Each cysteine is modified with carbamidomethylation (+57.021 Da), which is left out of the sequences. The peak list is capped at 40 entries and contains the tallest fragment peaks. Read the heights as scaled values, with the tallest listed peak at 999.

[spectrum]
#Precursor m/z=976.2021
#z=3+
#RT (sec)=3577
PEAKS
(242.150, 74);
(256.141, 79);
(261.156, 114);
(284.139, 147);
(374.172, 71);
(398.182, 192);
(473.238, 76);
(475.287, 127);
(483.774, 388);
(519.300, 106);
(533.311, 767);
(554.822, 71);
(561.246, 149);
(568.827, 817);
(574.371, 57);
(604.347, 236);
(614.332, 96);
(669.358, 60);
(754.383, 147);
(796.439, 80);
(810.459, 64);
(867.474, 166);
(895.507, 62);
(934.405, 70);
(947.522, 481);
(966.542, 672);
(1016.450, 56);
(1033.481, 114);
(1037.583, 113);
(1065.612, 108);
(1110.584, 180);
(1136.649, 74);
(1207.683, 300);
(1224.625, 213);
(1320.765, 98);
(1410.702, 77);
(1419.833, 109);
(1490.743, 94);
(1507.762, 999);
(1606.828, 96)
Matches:
#1 AVWKEPVGVVAAIVPWNYPFEVTINK (prob. 0.99)
Mods: none | Calculated mass: 2925.5793 Da | Matched intensity: 89% | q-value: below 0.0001 | Protein match: Aldehyde dehydrogenase (FRAAL0315, Q0RTV7) | Residues: 150-175 | Order not shown by the fragments: A1-E5, P6-V7, P19-V22, T23-I24, N25-K26
Identified fragments:
* 242.150 = int VAA
* 261.156 = y2
* 284.139 = int PW
* 374.172 = int PFE
* 398.182 = int PWN
* 473.238 = int PFEV
* 475.287 = y4
* 483.774 = b9 2+
* 533.311 = b10 2+
* 561.246 = int PWNY
* 568.827 = b11 2+
* 604.347 = b12 2+
* 614.332 = b5
* 754.383 = y12 2+
* 810.459 = b7
* 867.474 = b8
* 947.522 = y8
* 966.542 = b9
* 1065.612 = b10
* 1110.584 = y9
* 1136.649 = b11
* 1207.683 = b12
* 1224.625 = y10
* 1320.765 = b13
* 1410.702 = y11
* 1419.833 = b14
* 1490.743 = y12-NH3
* 1507.762 = y12
* 1606.828 = y13

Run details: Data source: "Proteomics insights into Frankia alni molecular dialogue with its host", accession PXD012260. The sample material stems from Frankia alni ACN14a. The sample: strain: ACN14a. Proteolysis: trypsin. Analysis was carried out on Q Exactive.